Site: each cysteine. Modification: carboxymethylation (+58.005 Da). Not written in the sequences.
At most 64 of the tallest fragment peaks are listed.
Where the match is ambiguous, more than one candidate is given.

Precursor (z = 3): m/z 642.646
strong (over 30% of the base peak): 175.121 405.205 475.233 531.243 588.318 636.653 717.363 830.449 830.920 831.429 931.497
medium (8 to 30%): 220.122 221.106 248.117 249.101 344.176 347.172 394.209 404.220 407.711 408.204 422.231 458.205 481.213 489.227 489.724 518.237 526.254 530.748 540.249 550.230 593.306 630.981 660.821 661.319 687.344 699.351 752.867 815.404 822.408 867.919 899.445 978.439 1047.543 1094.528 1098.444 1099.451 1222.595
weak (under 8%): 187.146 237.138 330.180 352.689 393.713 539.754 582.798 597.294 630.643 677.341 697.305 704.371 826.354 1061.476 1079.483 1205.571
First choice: QHRPGQQM[+31.9898]TLEIQGDR 0.90
Modifications: dioxidation on M8
Formula: C77H128N28O28S
Matched intensity: 74%
Precursor neutral mass: 1924.916 Da
Peak annotations:
| m/z | ion |
|---|---|
| 636.653 | parent-H2O(3+) |
| 717.363 | y6 |
| 588.318 | y5 |
| 475.233 | y4 |
| 830.449 | y7 |
| 830.920 | y14(2+) |
| 175.121 | y1 |
| 931.497 | y8 |
| 405.205 | b3-NH3 |
| 489.724 | b8-NH3(2+) |
| 1094.528 | y9 |
| 687.344 | b6-NH3 |
| 347.172 | y3 |
| 661.319 | b11-H2O(2+) 13C |
| 660.821 | b11-H2O(2+) |
| 540.249 | b9-NH3(2+) |
| 752.867 | y13(2+) |
| 249.101 | b2-NH3 |
| 408.204 | b7-NH3(2+) |
| 344.176 | b6-NH3(2+) |
| 815.404 | b7-NH3 |
| 699.351 | y6-H2O |
| 899.445 | y15(2+) |
| 404.220 | b3-H2O |
| 248.117 | b2-H2O |
| 422.231 | b3 |
| 822.408 | y14-NH3(2+) |
| 458.205 | y4-NH3 |
| 489.227 | b8-H2O(2+) |
| 407.711 | b7-H2O(2+) |
| 1222.595 | y10 |
| 978.439 | b8-NH3 |
| 352.689 | b6(2+) |
| 539.754 | b9-H2O(2+) |
| 704.371 | b6 |
| 1079.483 | b9-NH3 |
| 1205.571 | y10-NH3 |

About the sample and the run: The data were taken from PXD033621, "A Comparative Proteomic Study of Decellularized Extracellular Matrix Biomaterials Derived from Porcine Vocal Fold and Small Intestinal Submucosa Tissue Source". The sample derives from Sus scrofa. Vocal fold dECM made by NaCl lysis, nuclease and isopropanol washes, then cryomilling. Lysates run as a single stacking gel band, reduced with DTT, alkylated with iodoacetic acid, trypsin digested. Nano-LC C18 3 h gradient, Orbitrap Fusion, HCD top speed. Sample details: material: small intestinal submucosa; treatment: decellularized (commercial). Protein digestion was performed with trypsin. The instrument in this experiment was Orbitrap Fusion.